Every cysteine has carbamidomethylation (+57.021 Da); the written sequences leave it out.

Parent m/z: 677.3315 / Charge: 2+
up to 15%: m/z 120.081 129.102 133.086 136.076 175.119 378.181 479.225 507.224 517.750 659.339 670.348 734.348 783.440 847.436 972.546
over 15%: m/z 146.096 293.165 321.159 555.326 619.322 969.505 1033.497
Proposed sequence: (+26)-FFGEIDPSLM(ox)R, probability 90%
PTMs: an acetaldehyde adduct on the N-terminus and oxidation on M10
Calculated mass: 1352.6435 Da
Error: +3.7 ppm
Share of listed intensity explained: 93%
Bonds covered: 6 of 10
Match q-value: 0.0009
Order taken from the database: F1-F2, P7-M10
Peak annotations:
293.165,a2
619.322,y5
146.096,a1
555.326,y5-CH4SO
969.505,y9-CH4SO
321.159,b2
1033.497,y9
507.224,b4
120.081,immonium F
378.181,b3
847.436,y7
734.348,y6
479.225,a4
783.440,y7-CH4SO
670.348,y6-CH4SO
175.119,y1

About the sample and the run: Species listed for the study: Homo sapiens and Mus musculus. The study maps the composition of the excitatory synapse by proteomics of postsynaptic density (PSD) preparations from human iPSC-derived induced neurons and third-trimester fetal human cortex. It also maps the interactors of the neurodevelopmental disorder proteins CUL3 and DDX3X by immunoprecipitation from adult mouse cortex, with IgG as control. The sample: strain: hiPSC-derived induced neurons; material: induced neurons; time: 3 weeks; extract: postsynaptic density fraction. Digested with trypsin. Measured on Q Exactive (HCD).